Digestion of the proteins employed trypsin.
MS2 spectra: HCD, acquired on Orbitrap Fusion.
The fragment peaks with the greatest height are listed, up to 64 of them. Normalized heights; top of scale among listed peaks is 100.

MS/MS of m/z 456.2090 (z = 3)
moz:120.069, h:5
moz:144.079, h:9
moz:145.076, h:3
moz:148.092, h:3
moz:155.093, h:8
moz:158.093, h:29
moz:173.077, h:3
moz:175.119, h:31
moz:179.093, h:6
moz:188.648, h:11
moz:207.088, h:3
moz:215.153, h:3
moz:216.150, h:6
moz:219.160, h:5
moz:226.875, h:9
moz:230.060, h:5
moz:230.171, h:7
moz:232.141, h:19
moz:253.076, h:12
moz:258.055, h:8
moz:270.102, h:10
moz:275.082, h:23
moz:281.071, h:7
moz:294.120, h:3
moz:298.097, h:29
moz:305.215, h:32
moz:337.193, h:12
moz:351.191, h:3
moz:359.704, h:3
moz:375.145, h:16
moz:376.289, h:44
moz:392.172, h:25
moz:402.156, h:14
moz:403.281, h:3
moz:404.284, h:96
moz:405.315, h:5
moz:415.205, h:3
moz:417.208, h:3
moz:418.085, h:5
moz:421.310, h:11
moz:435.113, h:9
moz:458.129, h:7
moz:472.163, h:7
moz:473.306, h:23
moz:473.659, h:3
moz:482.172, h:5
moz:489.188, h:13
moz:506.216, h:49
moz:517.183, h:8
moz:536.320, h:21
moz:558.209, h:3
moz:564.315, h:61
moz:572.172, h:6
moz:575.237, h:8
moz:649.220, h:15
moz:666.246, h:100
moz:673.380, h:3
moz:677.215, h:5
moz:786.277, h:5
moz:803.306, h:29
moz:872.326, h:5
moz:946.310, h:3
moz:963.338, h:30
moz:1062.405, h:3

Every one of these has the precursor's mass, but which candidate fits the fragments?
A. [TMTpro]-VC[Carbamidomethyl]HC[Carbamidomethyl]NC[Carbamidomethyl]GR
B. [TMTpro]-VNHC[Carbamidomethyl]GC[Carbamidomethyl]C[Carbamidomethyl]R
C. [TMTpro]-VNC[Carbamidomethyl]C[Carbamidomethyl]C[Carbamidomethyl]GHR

It is A, [TMTpro]-VC[Carbamidomethyl]HC[Carbamidomethyl]NC[Carbamidomethyl]GR. Tally of matched b and y ions: 12 for A, 4 for B and 4 for C.

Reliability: confident
Interpreted peaks: 175.119 is y1, 232.141 is y2, 392.172 is y3, 506.216 is y4, 666.246 is y5, 803.306 is y6, 402.156 is y6++, 963.338 is y7, 482.172 is y7++, 404.284 is b1, 564.315 is b2, 351.191 is b3++, 158.093 is y1-NH3, 375.145 is y3-NH3, 489.188 is y4-NH3, 649.220 is y5-NH3, 786.277 is y6-NH3, 946.310 is y7-NH3, 473.659 is y7-NH3++, 376.289 is a1, 536.320 is a2, 673.380 is a3, 270.102 is int C[Carbamidomethyl]H-CO, 275.082 is int C[Carbamidomethyl]N, 298.097 is int C[Carbamidomethyl]H, 435.113 is int C[Carbamidomethyl]NC[Carbamidomethyl], 458.129 is int C[Carbamidomethyl]HC[Carbamidomethyl], 572.172 is int C[Carbamidomethyl]HC[Carbamidomethyl]N, 305.215 is whole tag